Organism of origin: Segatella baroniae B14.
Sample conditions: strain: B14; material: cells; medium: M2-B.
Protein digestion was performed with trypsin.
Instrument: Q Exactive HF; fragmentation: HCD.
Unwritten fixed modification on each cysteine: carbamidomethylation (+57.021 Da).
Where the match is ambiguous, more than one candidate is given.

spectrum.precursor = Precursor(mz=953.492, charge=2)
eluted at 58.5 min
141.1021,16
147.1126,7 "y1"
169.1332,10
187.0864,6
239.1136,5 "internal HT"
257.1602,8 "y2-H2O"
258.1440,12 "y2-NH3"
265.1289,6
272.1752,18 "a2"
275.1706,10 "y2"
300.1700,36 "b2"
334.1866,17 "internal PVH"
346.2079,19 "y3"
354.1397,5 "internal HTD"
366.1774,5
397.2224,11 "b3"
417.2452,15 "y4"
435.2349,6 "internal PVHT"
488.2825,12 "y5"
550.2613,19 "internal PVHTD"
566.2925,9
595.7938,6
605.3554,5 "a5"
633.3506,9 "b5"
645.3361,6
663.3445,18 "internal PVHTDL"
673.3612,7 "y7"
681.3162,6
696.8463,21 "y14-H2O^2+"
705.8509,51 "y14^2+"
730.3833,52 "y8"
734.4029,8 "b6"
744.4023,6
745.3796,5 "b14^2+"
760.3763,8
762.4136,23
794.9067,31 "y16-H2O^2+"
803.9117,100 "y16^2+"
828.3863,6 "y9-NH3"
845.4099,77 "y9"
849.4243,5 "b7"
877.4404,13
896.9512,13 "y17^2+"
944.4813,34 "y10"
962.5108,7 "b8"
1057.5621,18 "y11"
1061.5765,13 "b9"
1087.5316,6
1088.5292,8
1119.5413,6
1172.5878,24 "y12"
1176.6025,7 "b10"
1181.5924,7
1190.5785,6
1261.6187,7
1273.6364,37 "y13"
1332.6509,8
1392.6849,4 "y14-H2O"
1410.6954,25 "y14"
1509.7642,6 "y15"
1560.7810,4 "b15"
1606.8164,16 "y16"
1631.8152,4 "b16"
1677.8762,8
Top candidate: LWPVHTDLVN(deam)GGQAAAQK (near certain, 99%)
Formula: C85H132N24O26
Monoisotopic mass: 1904.9745 Da
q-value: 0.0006
From protein: Putative tetratricopeptide repeat domain protein (PBR_1916, D8DZ11)
Taxon: Segatella baroniae
Stretches of unproven order: G12-Q13